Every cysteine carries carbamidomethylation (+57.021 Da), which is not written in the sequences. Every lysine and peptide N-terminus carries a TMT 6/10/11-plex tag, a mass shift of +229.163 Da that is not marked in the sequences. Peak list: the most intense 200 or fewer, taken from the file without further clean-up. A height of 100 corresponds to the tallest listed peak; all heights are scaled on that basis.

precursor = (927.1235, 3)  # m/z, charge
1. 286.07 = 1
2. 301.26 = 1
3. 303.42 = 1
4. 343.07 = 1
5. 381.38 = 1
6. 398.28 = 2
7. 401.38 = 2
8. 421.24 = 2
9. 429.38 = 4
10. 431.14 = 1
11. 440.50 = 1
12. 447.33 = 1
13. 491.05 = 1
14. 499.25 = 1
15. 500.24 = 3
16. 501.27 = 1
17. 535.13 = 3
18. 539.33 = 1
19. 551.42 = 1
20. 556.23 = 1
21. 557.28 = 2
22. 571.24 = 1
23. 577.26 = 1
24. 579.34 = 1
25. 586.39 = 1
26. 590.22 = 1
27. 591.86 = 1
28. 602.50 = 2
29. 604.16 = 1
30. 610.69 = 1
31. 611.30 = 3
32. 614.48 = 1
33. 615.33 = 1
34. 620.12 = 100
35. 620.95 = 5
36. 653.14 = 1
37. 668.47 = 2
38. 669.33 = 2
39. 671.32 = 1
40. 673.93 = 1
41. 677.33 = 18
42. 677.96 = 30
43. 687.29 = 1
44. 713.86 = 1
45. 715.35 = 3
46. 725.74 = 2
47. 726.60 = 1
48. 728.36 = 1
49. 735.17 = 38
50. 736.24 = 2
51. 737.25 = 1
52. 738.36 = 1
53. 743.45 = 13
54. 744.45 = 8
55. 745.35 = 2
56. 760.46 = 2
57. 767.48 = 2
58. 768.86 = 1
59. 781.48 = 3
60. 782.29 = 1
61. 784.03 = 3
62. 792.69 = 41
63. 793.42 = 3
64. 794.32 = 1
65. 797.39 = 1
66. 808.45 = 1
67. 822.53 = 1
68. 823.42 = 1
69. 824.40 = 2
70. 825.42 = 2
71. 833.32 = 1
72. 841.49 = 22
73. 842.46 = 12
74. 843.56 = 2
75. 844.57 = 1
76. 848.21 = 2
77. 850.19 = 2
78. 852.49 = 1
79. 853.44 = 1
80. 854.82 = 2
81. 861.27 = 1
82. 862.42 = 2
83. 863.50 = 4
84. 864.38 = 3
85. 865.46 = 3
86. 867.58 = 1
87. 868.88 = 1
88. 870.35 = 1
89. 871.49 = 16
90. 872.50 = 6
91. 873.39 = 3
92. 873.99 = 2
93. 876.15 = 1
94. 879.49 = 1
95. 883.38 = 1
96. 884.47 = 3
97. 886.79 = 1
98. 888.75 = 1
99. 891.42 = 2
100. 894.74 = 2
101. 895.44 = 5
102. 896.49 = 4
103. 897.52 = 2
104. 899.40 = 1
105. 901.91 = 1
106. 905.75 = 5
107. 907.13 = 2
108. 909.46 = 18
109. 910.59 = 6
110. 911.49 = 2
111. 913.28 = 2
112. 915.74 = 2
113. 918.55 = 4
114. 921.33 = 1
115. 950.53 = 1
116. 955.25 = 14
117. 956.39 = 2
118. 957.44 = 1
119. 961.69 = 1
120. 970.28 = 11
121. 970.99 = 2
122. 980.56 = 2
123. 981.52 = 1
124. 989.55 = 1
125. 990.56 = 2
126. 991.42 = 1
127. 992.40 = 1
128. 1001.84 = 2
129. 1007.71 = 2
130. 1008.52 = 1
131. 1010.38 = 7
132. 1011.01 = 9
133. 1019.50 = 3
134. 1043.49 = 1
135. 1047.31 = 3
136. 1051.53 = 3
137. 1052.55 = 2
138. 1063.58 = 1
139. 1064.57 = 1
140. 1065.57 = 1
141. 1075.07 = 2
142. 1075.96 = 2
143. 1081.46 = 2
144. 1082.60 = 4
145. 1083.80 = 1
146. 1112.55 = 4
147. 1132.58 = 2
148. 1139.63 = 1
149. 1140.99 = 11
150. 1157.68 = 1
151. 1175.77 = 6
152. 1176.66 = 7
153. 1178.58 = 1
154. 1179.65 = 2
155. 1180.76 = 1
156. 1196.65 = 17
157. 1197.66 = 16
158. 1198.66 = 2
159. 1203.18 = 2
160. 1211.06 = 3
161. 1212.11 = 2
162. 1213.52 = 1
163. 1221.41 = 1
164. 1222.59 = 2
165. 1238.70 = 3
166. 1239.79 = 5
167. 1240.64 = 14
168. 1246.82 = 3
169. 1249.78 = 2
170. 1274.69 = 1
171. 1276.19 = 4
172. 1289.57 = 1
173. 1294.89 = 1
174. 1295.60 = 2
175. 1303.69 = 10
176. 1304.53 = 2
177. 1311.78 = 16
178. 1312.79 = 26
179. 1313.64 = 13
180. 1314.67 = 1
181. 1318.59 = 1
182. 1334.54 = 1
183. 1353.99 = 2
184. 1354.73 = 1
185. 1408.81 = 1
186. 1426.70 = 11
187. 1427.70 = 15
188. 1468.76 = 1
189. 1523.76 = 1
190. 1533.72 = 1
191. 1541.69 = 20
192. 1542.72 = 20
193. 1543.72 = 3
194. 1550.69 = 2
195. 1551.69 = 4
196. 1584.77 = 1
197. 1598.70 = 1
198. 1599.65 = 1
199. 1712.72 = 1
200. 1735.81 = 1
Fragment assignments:
  401.38 a3
  421.24 y11 2+
  429.38 b3
  500.24 b4
  501.27 b4 isotope
  557.28 b5
  620.12 y15 2+
  677.33 y16 2+
  735.17 y17 2+
  743.45 b7
  744.45 y10
  745.35 y10 isotope
  792.69 y18 2+
  841.49 y11
  842.46 y11 isotope
  871.49 b8
  872.50 b8 isotope
  955.25 y21 2+
  970.28 b18 2+
  1051.53 y13-NH3
  1052.55 y13-NH3 isotope
  1140.99 y25 2+
  1196.65 b11
  1197.66 b11 isotope
  1238.70 y15
  1311.78 b12
  1426.70 b13
  1541.69 b14
  1542.72 b14 isotope
Likeliest peptide: AGAAGGEQPLDDDDGLARPGGGAAAAGGR
Reliability: 99%
Not ruled out: none found
Modifications: only the fixed ones
Bond coverage: 11 of 28
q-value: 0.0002
Protein: Growth arrest-specific protein 1 (Gas1, Q01721)
Location: 271-299
Organism: Mus musculus

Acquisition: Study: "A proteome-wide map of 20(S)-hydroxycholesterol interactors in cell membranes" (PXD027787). The origin of the sample is Mus musculus. Sample details: strain: NIH3T3; material: cell lysate; extract: biotinylated 20(S)-hydroxycholesterol probe pulldown; method: TMT6plex labelling, real-time search. Proteins were digested with trypsin. Peptide fragmentation: CID. Expect fragment mass errors of up to 0.5 m/z.